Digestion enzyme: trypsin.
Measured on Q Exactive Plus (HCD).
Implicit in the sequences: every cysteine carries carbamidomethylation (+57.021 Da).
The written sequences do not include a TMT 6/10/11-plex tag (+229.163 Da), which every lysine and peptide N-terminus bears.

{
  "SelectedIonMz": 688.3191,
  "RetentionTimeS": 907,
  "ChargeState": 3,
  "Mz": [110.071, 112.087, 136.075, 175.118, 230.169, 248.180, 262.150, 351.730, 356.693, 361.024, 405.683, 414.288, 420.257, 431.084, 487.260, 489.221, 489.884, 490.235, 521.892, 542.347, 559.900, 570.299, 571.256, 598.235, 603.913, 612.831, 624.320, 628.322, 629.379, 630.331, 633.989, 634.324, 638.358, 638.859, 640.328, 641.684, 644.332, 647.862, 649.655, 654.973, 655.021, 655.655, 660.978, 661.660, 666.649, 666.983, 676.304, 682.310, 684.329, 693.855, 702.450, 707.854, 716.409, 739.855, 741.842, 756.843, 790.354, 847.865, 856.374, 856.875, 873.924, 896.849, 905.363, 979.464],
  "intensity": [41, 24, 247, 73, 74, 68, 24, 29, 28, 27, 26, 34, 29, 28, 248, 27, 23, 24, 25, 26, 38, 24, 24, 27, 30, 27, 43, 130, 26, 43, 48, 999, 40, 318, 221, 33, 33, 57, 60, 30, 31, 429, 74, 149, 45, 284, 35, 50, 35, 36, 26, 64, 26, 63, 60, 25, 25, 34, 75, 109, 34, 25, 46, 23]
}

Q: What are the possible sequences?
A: {"AIQSSM[+15.9949]SSSERS[+79.9663]PGASR": "probable"}

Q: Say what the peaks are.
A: 112.09 immonium R-NH3; 175.12 y1; 230.17 tag ion; 262.15 y2; 356.69 y7-H3PO4(2+); 405.68 y7(2+); 414.29 b2; 487.26 y5; 542.35 b3; 629.38 b4; 655.66 parent-H3PO4(3+); 666.98 parent-CH4SO(3+); 682.31 parent-H2O(3+); 716.41 b5; 739.86 b12-H3PO4(2+); 856.88 b14-H2O(2+)

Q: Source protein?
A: Spectrin beta chain (sptbn2, A0AB32TRJ9), residues 2338 to 2354.

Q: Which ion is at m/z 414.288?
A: The peak at m/z 414.288 is assigned to b2, which represents the first 2 residues (AI), charge 1+.